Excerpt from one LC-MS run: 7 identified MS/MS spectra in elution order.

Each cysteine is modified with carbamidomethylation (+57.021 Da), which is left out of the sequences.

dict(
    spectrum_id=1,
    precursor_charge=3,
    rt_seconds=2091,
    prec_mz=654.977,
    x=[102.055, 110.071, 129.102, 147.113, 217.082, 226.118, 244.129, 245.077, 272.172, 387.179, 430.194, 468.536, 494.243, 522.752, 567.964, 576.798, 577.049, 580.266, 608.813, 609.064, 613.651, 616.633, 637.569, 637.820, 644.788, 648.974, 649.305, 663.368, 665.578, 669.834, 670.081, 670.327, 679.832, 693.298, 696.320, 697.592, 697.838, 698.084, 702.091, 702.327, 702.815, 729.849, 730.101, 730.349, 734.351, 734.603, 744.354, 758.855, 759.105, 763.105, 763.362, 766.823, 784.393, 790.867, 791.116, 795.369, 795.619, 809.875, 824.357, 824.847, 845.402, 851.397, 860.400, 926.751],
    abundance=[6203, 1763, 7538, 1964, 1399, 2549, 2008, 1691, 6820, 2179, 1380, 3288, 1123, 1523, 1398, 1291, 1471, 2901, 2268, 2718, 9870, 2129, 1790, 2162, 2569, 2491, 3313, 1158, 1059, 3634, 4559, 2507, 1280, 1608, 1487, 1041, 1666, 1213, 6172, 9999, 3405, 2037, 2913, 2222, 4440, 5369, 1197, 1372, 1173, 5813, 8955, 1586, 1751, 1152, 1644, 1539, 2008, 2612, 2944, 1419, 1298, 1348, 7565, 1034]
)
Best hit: DKTMEKGGEYKDYAAEK, probability 0.90
Monoisotopic mass: 1961.9041 Da
Matched intensity: 26%
Bond coverage: 8 of 16
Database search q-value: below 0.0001
Assigned peaks: 147.113 [y(1)+ +K], 696.320 [y(6)+], 494.243 [y(8)++ +YK], 679.832 [y(12)++], 744.354 [y(13)++ +E], 809.875 [y(14)++ +M], 860.400 [y(15)++ +T], 616.633 [y(16)+++ +K], 244.129 [b(2)+ +DK], 129.102 [y(1)-H2O+], 851.397 [y(15)-H2O++], 226.118 [b(2)-H2O+], 387.179 [b(7)-NH3++], 648.974 [p-H2O+++], 649.305 [p-NH3+++], 102.055 [Imm-E]

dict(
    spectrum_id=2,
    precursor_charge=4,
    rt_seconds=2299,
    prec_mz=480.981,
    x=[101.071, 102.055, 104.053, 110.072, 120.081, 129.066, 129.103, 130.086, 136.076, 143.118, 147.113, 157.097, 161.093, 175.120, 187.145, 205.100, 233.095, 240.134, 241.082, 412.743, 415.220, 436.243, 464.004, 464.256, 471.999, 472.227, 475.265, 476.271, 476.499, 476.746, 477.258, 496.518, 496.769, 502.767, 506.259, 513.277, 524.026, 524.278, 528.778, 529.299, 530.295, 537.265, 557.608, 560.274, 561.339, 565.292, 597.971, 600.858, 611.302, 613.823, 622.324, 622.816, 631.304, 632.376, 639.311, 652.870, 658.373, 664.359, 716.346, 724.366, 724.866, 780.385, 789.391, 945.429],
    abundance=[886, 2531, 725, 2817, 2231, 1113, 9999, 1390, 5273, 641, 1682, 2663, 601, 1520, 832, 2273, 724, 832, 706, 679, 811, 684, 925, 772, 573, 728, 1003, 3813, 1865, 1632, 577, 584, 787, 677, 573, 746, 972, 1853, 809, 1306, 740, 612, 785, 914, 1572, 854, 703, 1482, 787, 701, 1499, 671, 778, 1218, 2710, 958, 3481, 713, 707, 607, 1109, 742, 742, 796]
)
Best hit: TMEKAGEYTDYASQKAK, probability 0.90
Monoisotopic mass: 1919.8935 Da
Matched intensity: 35%
Bond coverage: 7 of 16
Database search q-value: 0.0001
Assigned peaks: 147.113 [y(1)+ +K], 561.339 [y(5)+], 632.376 [y(6)+ +A], 506.259 [y(9)++ +TDY], 716.346 [y(13)++], 780.385 [y(14)++ +K], 233.095 [b(2)+ +TM], 129.103 [y(1)-H2O+], 130.086 [y(1)-NH3+], 472.227 [b(4)-H2O+], 205.100 [a(2)+], 101.071 [Imm-Q], 102.055 [Imm-E], 104.053 [Imm-M], 136.076 [Imm-Y]

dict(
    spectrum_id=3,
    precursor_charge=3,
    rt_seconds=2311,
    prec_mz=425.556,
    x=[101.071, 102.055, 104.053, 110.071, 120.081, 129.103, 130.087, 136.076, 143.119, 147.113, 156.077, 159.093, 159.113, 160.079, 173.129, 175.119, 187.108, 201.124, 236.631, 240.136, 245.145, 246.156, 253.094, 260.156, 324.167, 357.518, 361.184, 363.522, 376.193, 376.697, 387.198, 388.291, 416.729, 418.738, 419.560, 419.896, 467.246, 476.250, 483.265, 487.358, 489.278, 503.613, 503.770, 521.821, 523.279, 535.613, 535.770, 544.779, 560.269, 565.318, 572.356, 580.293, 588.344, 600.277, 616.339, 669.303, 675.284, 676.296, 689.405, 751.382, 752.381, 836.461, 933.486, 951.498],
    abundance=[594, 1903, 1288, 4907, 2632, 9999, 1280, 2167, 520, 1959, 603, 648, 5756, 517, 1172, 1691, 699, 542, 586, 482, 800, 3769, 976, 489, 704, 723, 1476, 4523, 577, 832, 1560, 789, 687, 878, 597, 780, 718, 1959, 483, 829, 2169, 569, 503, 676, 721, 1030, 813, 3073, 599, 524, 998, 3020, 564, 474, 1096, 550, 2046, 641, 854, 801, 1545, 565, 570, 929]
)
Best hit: SVHDFTVKDAR, probability 0.99
Monoisotopic mass: 1273.6415 Da
Matched intensity: 49%
Bond coverage: 9 of 10
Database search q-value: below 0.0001
Assigned peaks: 175.119 [y(1)+ +R], 246.156 [y(2)+ +A], 361.184 [y(3)+ +D], 489.278 [y(4)+ +K], 245.145 [y(4)++], 588.344 [y(5)+ +V], 689.405 [y(6)+ +T], 836.461 [y(7)+ +F], 418.738 [y(7)++], 951.498 [y(8)+ +D], 476.250 [y(8)++], 544.779 [y(9)++ +H], 363.522 [y(9)+++], 187.108 [b(2)+ +SV], 324.167 [b(3)+ +H], 236.631 [y(4)-NH3++], 933.486 [y(8)-H2O+], 467.246 [y(8)-H2O++], 535.770 [y(9)-H2O++], 669.303 [b(6)-H2O+], 159.113 [a(2)+], 173.129 [internal TV-CO], 201.124 [internal TV], 253.094 [internal HD], 110.071 [Imm-H], 120.081 [Imm-F]

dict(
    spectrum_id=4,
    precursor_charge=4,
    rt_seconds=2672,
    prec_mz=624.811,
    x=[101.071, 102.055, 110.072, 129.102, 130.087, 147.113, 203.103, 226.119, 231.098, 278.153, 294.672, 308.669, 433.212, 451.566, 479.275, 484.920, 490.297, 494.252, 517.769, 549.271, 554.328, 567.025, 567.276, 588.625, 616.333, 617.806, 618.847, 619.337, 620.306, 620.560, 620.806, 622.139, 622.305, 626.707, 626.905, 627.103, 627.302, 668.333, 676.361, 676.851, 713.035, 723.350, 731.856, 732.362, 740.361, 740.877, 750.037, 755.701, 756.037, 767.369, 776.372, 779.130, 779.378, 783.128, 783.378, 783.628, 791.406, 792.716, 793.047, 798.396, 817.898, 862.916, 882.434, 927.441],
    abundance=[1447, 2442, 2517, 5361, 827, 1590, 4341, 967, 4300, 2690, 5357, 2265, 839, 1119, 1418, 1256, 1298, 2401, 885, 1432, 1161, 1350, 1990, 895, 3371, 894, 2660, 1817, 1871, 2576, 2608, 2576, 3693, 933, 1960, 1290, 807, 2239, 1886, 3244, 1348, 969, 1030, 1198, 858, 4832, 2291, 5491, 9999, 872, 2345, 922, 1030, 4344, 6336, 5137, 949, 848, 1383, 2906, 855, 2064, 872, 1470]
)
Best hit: TEETKEKVSETAEATANKAAEMK, probability 0.99
Monoisotopic mass: 2495.2061 Da
Matched intensity: 30%
Bond coverage: 12 of 22
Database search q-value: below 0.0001
Assigned peaks: 147.113 [y(1)+ +K], 278.153 [y(2)+ +M], 549.271 [y(5)+ +AAE], 791.406 [y(7)+ +NK], 517.769 [y(10)++ +ATA], 617.806 [y(12)++ +AE], 668.333 [y(13)++ +T], 776.372 [y(15)++ +SE], 713.035 [y(20)+++], 231.098 [b(2)+ +TE], 731.856 [b(13)++], 767.369 [b(14)++ +A], 817.898 [b(15)++ +T], 740.361 [b(21)+++], 129.102 [y(1)-H2O+], 130.087 [y(1)-NH3+], 203.103 [a(2)+], 620.306 [p-H2O++++], 102.055 [Imm-E], 620.560 [p-H2O++++ isotope], 620.806 [p-H2O++++ 2nd isotope], 732.362 [b(13)++ isotope]

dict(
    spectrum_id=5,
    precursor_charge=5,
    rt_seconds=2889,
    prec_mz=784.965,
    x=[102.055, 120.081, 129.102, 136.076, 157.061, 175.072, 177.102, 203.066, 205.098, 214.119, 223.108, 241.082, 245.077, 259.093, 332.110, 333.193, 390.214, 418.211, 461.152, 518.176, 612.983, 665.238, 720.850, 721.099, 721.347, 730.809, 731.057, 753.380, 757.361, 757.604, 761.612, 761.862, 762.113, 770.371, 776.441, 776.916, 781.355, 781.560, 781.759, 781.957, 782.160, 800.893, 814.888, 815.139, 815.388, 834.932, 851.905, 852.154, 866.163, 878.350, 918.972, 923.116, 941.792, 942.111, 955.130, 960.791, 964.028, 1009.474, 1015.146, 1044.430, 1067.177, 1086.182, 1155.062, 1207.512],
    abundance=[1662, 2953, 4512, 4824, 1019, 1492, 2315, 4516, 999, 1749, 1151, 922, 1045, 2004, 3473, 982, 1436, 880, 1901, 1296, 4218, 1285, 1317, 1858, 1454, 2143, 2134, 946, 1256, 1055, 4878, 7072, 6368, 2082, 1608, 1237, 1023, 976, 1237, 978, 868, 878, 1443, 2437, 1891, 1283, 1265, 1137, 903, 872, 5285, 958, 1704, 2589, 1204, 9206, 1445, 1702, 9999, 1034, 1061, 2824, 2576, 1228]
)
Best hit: SDEEGFGGVYGGNQSKPEMDPAYDKTQGSEVKEKEK, probability 0.90
Monoisotopic mass: 3919.7694 Da
Matched intensity: 59%
Bond coverage: 13 of 35
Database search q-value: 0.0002
Assigned peaks: 753.380 [y(13)++], 834.932 [y(14)++ +Y], 918.972 [y(16)++ +PA], 612.983 [y(16)+++], 1155.062 [y(20)++], 770.371 [y(20)+++], 941.792 [y(25)+++], 960.791 [y(26)+++ +G], 1015.146 [y(27)+++ +Y], 1067.177 [y(29)+++ +GV], 1086.182 [y(30)+++ +G], 203.066 [b(2)+ +SD], 332.110 [b(3)+ +E], 461.152 [b(4)+ +E], 518.176 [b(5)+ +G], 665.238 [b(6)+ +F], 878.350 [b(9)+ +GGV], 129.102 [y(1)-H2O+], 175.072 [a(2)+], 781.355 [p-H2O^5], 781.560 [p-NH3^5], 177.102 [internal GF-CO], 205.098 [internal GF], 214.119 [internal GGV], 241.082 [internal EE-H2O], 245.077 [internal DE], 259.093 [internal EE], 102.055 [Imm-E], 120.081 [Imm-F], 136.076 [Imm-Y], 781.759 [p-NH3^5 isotope], 781.957 [p-NH3^5 2nd isotope], 782.160 [p-NH3^5 3rd isotope]

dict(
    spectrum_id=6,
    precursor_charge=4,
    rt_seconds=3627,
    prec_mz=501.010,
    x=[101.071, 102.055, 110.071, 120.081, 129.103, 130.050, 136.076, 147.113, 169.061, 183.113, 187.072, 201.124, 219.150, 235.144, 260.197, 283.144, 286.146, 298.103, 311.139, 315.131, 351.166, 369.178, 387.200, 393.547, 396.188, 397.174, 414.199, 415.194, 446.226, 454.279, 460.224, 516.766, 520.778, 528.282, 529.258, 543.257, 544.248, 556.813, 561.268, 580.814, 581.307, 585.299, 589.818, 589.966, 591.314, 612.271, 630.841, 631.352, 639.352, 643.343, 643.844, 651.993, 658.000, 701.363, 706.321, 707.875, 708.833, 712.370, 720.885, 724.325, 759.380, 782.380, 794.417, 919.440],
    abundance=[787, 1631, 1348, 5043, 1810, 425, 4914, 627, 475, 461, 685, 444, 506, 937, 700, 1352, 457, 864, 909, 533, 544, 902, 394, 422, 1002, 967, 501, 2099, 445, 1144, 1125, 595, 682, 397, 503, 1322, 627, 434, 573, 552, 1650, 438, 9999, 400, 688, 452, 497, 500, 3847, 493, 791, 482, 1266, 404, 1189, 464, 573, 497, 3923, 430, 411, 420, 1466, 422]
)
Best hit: QGEVFYVPRDENLGHLK, probability 0.99
Monoisotopic mass: 2000.0116 Da
Matched intensity: 74%
Bond coverage: 8 of 16
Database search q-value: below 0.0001
Assigned peaks: 147.113 [y(1)+ +K], 260.197 [y(2)+ +L], 454.279 [y(4)+ +GH], 589.818 [y(10)++], 393.547 [y(10)+++], 639.352 [y(11)++ +V], 720.885 [y(12)++ +Y], 794.417 [y(13)++ +F], 315.131 [b(3)+ +QGE], 414.199 [b(4)+ +V], 561.268 [b(5)+ +F], 724.325 [b(6)+ +Y], 129.103 [y(1)-H2O+], 580.814 [y(10)-H2O++], 581.307 [y(10)-NH3++], 630.841 [y(11)-NH3++], 712.370 [y(12)-NH3++], 169.061 [b(2)-NH3+], 298.103 [b(3)-NH3+], 396.188 [b(4)-H2O+], 397.174 [b(4)-NH3+], 543.257 [b(5)-H2O+], 706.321 [b(6)-H2O+], 708.833 [b(12)-H2O++], 919.440 [b(16)-NH3++], 101.071 [a(1)+], 187.072 [internal GE], 283.144 [internal FY-CO], 311.139 [internal FY], 612.271 [internal PRDEN], 102.055 [Imm-E], 110.071 [Imm-H], 120.081 [Imm-F], 136.076 [Imm-Y]

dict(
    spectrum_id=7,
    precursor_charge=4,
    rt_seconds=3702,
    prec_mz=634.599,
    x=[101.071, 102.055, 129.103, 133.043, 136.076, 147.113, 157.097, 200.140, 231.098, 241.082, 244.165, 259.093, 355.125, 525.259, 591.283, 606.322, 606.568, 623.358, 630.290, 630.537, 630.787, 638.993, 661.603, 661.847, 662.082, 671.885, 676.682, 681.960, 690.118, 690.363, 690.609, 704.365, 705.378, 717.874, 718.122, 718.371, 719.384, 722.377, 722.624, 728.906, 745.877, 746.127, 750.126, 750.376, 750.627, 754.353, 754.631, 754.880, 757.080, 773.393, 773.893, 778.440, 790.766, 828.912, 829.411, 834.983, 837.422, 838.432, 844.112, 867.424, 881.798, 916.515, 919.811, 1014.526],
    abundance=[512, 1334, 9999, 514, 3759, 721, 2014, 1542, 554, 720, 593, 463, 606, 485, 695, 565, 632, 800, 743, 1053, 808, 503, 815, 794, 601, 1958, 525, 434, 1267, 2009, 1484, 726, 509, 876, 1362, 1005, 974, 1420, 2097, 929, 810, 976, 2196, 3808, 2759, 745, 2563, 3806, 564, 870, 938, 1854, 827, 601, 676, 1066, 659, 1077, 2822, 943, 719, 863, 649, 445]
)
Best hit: IPAGTTYYLVNPHDHQNLKIIK, probability 0.90
Monoisotopic mass: 2534.3645 Da
Matched intensity: 29%
Bond coverage: 7 of 21
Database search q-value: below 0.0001
Assigned peaks: 147.113 [y(1)+ +K], 623.358 [y(10)++], 671.885 [y(11)++ +P], 728.906 [y(12)++ +N], 778.440 [y(13)++ +V], 834.983 [y(14)++ +L], 916.515 [y(15)++ +Y], 704.365 [b(7)+], 867.424 [b(8)+ +Y], 129.103 [y(1)-H2O+], 101.071 [Imm-Q], 136.076 [Imm-Y]

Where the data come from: The sample: material: tempeh; extract: SDS lysate, S-Trap tryptic peptides. Cleaved with trypsin. Tandem mass spectra were obtained on Orbitrap Exploris 480 by means of HCD fragmentation.